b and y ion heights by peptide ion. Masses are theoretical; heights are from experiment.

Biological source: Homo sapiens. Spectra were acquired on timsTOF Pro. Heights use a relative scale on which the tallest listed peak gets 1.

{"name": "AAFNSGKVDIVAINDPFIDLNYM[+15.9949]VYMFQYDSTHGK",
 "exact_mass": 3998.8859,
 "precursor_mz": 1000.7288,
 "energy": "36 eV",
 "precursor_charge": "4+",
 "peak_list": [[491.225, 0.37, "b5"], [529.273, 0.44, "y5"], [551.798, 0.92, "b11^2"], [587.317, 0.38, "b12^2"], [643.859, 0.48, "b13^2"], [644.300, 1.00, "y6"], [676.341, 0.39, "b7"], [758.394, 0.63, "b15^2"], [775.410, 0.46, "b8"], [811.853, 0.54, "y13^2"], [890.437, 0.25, "b9"], [935.422, 0.49, "y8"], [1003.521, 0.27, "b10"], [1102.589, 0.20, "b11"], [1173.626, 0.40, "b12"], [1243.064, 0.36, "y20^2"]]}

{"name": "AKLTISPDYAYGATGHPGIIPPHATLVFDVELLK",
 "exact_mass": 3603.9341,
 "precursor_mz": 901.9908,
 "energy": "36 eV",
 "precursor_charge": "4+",
 "peak_list": [[260.197, 0.35, "y2"], [313.223, 0.53, "b3"], [373.281, 0.49, "y3"], [414.271, 0.68, "b4"], [495.269, 1.00, "b9^2"], [527.355, 0.39, "b5"], [601.392, 0.44, "y5"], [614.387, 0.58, "b6"], [716.419, 0.24, "y6"], [789.948, 0.49, "y14^2"], [823.912, 0.53, "b16^2"], [863.487, 0.38, "y7"], [903.032, 0.09, "y16^2"], [957.491, 0.52, "b19^2"], [962.556, 0.54, "y8"], [980.069, 0.70, "y18^2"], [989.530, 0.32, "b9"], [1014.033, 0.44, "b20^2"], [1048.599, 0.51, "y19^2"], [1075.640, 0.32, "y9"], [1077.109, 0.78, "y20^2"], [1127.633, 0.35, "y21^2"], [1176.688, 0.19, "y10"], [1179.616, 0.56, "b23^2"], [1191.663, 0.45, "y23^2"], [1247.725, 0.27, "y11"]]}

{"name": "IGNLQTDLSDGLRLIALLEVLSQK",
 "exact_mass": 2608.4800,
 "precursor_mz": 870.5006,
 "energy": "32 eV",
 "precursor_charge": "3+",
 "peak_list": [[275.171, 0.41, "y2"], [285.156, 0.18, "b3"], [362.203, 0.59, "y3"], [526.298, 0.27, "b5"], [574.356, 0.44, "y5"], [627.346, 0.78, "b6"], [691.940, 1.00, "y12^2"], [776.993, 0.07, "y14^2"], [805.449, 0.65, "b15^2"], [816.483, 0.46, "y7"], [855.457, 0.27, "b8"], [897.510, 0.35, "b17^2"], [934.564, 0.56, "y17^2"], [954.052, 0.39, "b18^2"], [1018.573, 0.35, "b19^2"], [1042.602, 0.99, "y19^2"], [1106.631, 0.84, "y20^2"], [1113.688, 0.35, "y10"], [1124.649, 0.49, "b21^2"], [1163.173, 0.39, "y21^2"]]}

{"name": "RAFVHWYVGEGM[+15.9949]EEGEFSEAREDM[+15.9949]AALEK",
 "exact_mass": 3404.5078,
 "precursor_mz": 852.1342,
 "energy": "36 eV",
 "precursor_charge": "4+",
 "peak_list": [[276.155, 0.44, "y2"], [399.214, 0.54, "b6^2"], [474.282, 0.35, "b4"], [480.746, 0.89, "b7^2"], [530.280, 0.49, "b8^2"], [558.791, 0.61, "b9^2"], [575.282, 0.60, "y10^2"], [611.341, 0.20, "b5"], [623.312, 0.50, "b10^2"], [797.421, 0.58, "b6"], [849.886, 0.31, "y15^2"], [854.383, 1.00, "b14^2"], [882.894, 0.32, "b15^2"], [914.407, 0.48, "y16^2"], [978.928, 0.35, "y17^2"], [1080.957, 0.31, "y19^2"], [1173.989, 0.37, "y21^2"], [1245.616, 0.13, "b10"]]}

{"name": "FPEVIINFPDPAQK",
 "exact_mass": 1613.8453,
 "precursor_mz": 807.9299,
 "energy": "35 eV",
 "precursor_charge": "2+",
 "peak_list": [[245.128, 0.31, "b2"], [374.171, 0.27, "b3"], [443.261, 1.00, "y4"], [473.239, 0.36, "b4"], [558.288, 0.18, "y5"], [586.324, 0.58, "b5"], [655.341, 0.61, "y6"], [699.408, 0.13, "b6"], [802.409, 0.32, "y7"], [813.451, 0.13, "b7"], [916.452, 0.33, "y8"], [960.519, 0.20, "b8"], [1029.536, 0.68, "y9"], [1057.572, 0.32, "b9"], [1142.620, 0.33, "y10"], [1172.599, 0.27, "b10"], [1241.689, 0.23, "y11"], [1370.731, 0.04, "y12"]]}

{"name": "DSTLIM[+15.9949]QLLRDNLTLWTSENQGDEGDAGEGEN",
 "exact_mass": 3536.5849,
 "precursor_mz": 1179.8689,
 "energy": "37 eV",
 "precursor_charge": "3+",
 "peak_list": [[319.125, 0.27, "y3"], [417.198, 0.45, "b4"], [448.167, 0.86, "y4"], [505.189, 0.47, "y5"], [530.282, 0.50, "b5"], [708.861, 0.73, "b12^2"], [748.274, 1.00, "y8"], [765.403, 0.99, "b13^2"], [872.469, 0.71, "b15^2"], [877.317, 0.42, "y9"], [918.460, 0.25, "b8"], [965.509, 0.37, "b16^2"], [1124.070, 0.55, "b19^2"], [1181.091, 0.76, "b20^2"], [1273.631, 0.37, "b22^2"], [1481.690, 0.65, "b26^2"]]}

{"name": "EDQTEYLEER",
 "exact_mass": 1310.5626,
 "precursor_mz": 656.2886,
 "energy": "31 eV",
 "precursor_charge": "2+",
 "peak_list": [[245.077, 0.05, "b2"], [304.162, 0.16, "y2"], [373.135, 0.17, "b3"], [433.204, 0.33, "y3"], [474.183, 0.03, "b4"], [546.288, 0.30, "y4"], [603.226, 0.02, "b5"], [709.352, 1.00, "y5"], [766.289, 0.04, "b6"], [838.394, 0.66, "y6"], [879.373, 0.01, "b7"], [939.442, 0.53, "y7"], [1008.416, 0.01, "b8"], [1067.500, 0.07, "y8"], [1137.458, 0.01, "b9"], [1182.527, 0.01, "y9"]]}

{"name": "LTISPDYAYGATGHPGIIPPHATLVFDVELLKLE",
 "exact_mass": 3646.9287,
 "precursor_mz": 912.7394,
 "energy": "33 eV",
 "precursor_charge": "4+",
 "peak_list": [[261.145, 0.56, "y2"], [328.223, 0.82, "b3"], [389.239, 1.00, "y3"], [415.255, 0.49, "b4"], [502.324, 0.27, "y4"], [512.308, 0.32, "b5"], [615.408, 0.55, "y5"], [724.346, 0.59, "b14^2"], [744.450, 0.43, "y6"], [790.398, 0.49, "b7"], [843.519, 0.37, "y7"], [861.435, 0.32, "b8"], [911.011, 0.68, "y16^2"], [914.467, 0.21, "b18^2"], [1052.606, 0.29, "y19^2"], [1081.520, 0.34, "b10"], [1101.133, 0.83, "y20^2"], [1105.614, 0.85, "y9"], [1204.682, 0.20, "y10"]]}

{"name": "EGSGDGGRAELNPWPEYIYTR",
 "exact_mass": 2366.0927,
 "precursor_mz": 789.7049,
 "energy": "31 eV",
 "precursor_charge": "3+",
 "peak_list": [[439.230, 0.22, "y3"], [446.152, 0.12, "b5"], [471.240, 0.34, "y7^2"], [515.233, 0.23, "b11^2"], [552.314, 0.18, "y4"], [564.280, 0.24, "y8^2"], [572.255, 0.70, "b12^2"], [612.806, 0.53, "y9^2"], [620.781, 0.53, "b13^2"], [669.828, 0.18, "y10^2"], [713.821, 0.26, "b14^2"], [715.377, 0.10, "y5"], [726.370, 0.20, "y11^2"], [787.333, 0.15, "b9"], [826.869, 0.31, "b16^2"], [844.420, 0.07, "y6"], [908.400, 0.20, "b17^2"], [916.375, 0.31, "b10"], [941.473, 1.00, "y7"], [1029.460, 0.14, "b11"], [1047.506, 0.33, "y18^2"], [1127.552, 0.17, "y8"], [1143.503, 0.31, "b12"], [1224.605, 0.08, "y9"], [1426.635, 0.23, "b14"]]}

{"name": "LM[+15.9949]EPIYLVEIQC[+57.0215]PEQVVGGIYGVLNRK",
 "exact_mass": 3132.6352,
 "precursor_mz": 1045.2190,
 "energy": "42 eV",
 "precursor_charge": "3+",
 "peak_list": [[261.127, 0.40, "b2"], [390.169, 0.43, "b3"], [417.257, 0.34, "y3"], [487.222, 0.26, "b4"], [538.814, 0.37, "y10^2"], [588.348, 0.44, "y11^2"], [600.306, 1.00, "b5"], [686.431, 0.34, "y6"], [763.370, 0.62, "b6"], [814.960, 0.80, "y15^2"], [849.494, 0.26, "y7"], [876.454, 0.31, "b7"], [894.975, 0.27, "y16^2"], [959.004, 0.23, "y17^2"], [962.578, 0.39, "y8"], [975.522, 0.41, "b8"], [1015.546, 0.39, "y18^2"], [1019.600, 0.40, "y9"], [1080.068, 0.70, "y19^2"], [1129.602, 0.47, "y20^2"], [1186.144, 0.26, "y21^2"], [1267.675, 0.40, "y22^2"], [1274.758, 0.17, "y12"], [1345.707, 0.23, "b11"], [1437.265, 0.53, "y25^2"]]}

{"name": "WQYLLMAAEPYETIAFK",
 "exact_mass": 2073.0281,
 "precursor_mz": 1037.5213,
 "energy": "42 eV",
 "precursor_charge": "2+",
 "peak_list": [[294.181, 0.45, "y2"], [315.145, 0.93, "b2"], [365.218, 0.90, "y3"], [478.208, 0.46, "b3"], [478.302, 0.59, "y4"], [579.350, 0.28, "y5"], [591.293, 0.72, "b4"], [704.377, 0.20, "b5"], [708.393, 0.75, "y6"], [835.417, 0.35, "b6"], [906.454, 0.67, "b7"], [968.509, 1.00, "y8"], [977.491, 0.55, "b8"], [1097.551, 0.56, "y9"], [1106.534, 0.70, "b9"], [1168.589, 0.80, "y10"], [1239.626, 0.24, "y11"], [1370.666, 0.27, "y12"]]}